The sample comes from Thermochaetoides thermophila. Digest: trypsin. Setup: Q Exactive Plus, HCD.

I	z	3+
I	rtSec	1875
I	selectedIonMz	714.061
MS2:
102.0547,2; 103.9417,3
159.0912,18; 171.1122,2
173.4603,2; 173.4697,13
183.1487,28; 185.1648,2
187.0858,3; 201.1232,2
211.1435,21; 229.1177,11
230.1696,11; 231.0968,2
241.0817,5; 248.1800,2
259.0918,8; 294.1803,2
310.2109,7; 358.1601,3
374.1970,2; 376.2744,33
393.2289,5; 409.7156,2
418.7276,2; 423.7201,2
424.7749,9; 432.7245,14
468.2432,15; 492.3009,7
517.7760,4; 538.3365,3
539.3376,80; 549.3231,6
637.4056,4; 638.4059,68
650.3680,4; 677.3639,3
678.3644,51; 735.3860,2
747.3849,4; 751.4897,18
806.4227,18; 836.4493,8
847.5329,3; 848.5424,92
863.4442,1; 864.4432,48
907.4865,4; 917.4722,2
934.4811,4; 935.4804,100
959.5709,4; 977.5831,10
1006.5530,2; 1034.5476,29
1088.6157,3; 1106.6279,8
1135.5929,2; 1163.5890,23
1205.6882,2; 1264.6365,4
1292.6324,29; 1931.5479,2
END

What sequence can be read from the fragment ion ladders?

The neutral mass calculated from the precursor m/z 714.061 and charge 3+ is 2139.161 Da.

Reading the y ions from the C-terminus, with water plus a proton (19.018) as the start:
y1 376.2744: +357.2566 = K(+229.16)
y2 539.3376: +163.0632 = Y
y3 638.4059: +99.0683 = V
y4 751.4897: +113.0838 = L/I
y5 848.5424: +97.0527 = P
y6 977.5831: +129.0407 = E
y7 1106.6279: +129.0448 = E
y8 1205.6882: +99.0603 = V
What is left from the last y ion to MH+: 934.48 = a gap, not read here

For the b series, read from the N-terminus and start from a proton (1.007):
b1 393.2289: +392.2216 = Y with the terminal +229.16
b2 492.3009: +99.0720 = V
b3 549.3231: +57.0222 = G
b4 678.3644: +129.0413 = E
b5 864.4432: +186.0788 = W
b6 935.4804: +71.0372 = A
b7 1034.5476: +99.0672 = V
b8 1163.5890: +129.0414 = E
b9 1292.6324: +129.0434 = E

So the match is [+229.1629]-YVGEWAVEEPIVYK[+229.1629], and its mass works out to 2139.166 Da. Telling L from I takes more than these masses.

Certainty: 99%
Interpreted peaks: 102.0547 imm. E, 159.0912 imm. W, 171.1122 internal-AV, 183.1487 internal-PI-CO, 201.1232 internal-VE-CO, 211.1435 internal-PI, 229.1177 internal-VE, 230.1696 whole tag, 231.0968 internal-EE-CO, 241.0817 internal-EE-H2O, 259.0918 internal-EE, 310.2109 internal-PIV, 358.1601 internal-VEE, 376.2744 y1, 393.2289 b1, 424.7749 y5++, 492.3009 b2, 539.3376 y2, 549.3231 b3, 638.4059 y3, 650.3680 a4, 678.3644 b4, 751.4897 y4, 836.4493 a5, 848.5424 y5, 864.4432 b5, 907.4865 a6, 917.4722 b6-H2O, 935.4804 b6, 959.5709 y6-H2O, 977.5831 y6, 1006.5530 a7, 1034.5476 b7, 1088.6157 y7-H2O, 1106.6279 y7, 1135.5929 a8, 1163.5890 b8, 1205.6882 y8, 1264.6365 a9, 1292.6324 b9